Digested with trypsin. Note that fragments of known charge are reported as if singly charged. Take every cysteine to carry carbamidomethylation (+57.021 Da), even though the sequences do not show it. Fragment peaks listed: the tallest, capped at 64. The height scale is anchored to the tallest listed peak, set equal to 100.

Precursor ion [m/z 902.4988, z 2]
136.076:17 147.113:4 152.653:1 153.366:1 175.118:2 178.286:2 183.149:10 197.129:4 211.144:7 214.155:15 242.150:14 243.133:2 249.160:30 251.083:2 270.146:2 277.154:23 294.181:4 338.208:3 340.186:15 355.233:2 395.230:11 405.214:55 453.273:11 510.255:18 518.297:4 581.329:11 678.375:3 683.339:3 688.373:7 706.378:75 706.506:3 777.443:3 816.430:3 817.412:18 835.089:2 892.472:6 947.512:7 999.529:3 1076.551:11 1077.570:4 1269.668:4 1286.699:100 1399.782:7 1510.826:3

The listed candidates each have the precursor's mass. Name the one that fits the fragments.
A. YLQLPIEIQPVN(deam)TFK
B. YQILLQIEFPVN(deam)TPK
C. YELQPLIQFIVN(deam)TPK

Chosen: A (YLQLPIEIQPVN(deam)TFK). Matched b and y ions by option: 13 for A, 5 for B and 2 for C.

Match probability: 0.99
Fragment ions: immonium Y 136.076 | y1 147.113 | int. LP-CO 183.149 | int. PV 197.129 | int. LP 211.144 | int. LQ-CO 214.155 | int. LQ 242.150 | int. IE 243.133 | a2 249.160 | b2 277.154 | y2 294.181 | int. PIE 340.186 | int. LQL 355.233 | y3 395.230 | b3 405.214 | int. LPIE 453.273 | y4 510.255 | b4 518.297 | int. PIEIQ 581.329 | y6-H2O 688.373 | y6 706.378 | y7-H2O 816.430 | y7-NH3 817.412 | y8 947.512 | y9 1076.551 | y11-NH3 1269.668 | y11 1286.699 | y12 1399.782 | b13 1510.826